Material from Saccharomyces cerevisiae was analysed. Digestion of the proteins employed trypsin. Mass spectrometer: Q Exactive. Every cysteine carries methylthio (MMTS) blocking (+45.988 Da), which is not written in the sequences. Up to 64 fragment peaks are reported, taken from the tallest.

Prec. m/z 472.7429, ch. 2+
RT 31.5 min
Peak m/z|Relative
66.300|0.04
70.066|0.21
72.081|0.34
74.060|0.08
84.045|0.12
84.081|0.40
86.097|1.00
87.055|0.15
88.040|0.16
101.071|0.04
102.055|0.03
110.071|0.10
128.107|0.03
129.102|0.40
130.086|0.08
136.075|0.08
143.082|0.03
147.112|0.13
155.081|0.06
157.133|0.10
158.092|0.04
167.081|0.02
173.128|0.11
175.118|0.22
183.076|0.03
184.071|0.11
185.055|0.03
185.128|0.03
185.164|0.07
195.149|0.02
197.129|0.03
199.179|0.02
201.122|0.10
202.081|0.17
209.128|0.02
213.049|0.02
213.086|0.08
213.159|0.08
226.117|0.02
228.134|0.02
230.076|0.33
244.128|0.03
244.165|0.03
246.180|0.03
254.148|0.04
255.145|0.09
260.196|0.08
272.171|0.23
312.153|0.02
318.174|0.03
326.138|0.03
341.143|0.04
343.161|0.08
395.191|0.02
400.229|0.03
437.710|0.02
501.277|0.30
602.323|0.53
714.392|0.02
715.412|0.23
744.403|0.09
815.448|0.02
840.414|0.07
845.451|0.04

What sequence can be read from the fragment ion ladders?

The precursor at m/z 472.7429, charge 2+, has a neutral mass of 943.471 Da.

y series | from C-terminus | start H2O + H+ (19.018):
y1 175.118: +156.100 = R
y2 272.171: +97.053 = P
y3 400.229: +128.058 = Q
y4 501.277: +101.048 = T
y5 602.323: +101.046 = T
y6 715.412: +113.089 = L/I
MH+ - last y ion: 229.07 = possibly D + N

For the b series, read from the N-terminus and start from a proton (1.007):
b2 230.076: +229.069 = possibly D + N
b3 343.161: +113.085 = L/I

Sequence with mass gaps: <gap 229.069>LTTQPR. L stands for leucine or isoleucine, which have the same mass.

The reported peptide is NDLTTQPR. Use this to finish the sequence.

229.069 = ND (calculated 229.070)
The whole peptide comes to 943.472 Da, against 943.471 measured.

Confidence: high, 99%
Fragment annotation:
86.10	L/I immonium
602.32	y5
230.08	b2
501.28	y4
272.17	y2
715.41	y6
175.12	y1
70.07	P immonium
202.08	a2
88.04	D immonium
87.06	a1
84.05	Q-NH3 immonium
255.15	y2-NH3
343.16	b3
74.06	T immonium
158.09	y1-NH3
101.07	Q immonium
400.23	y3
226.12	int(QP)
213.05	b2-NH3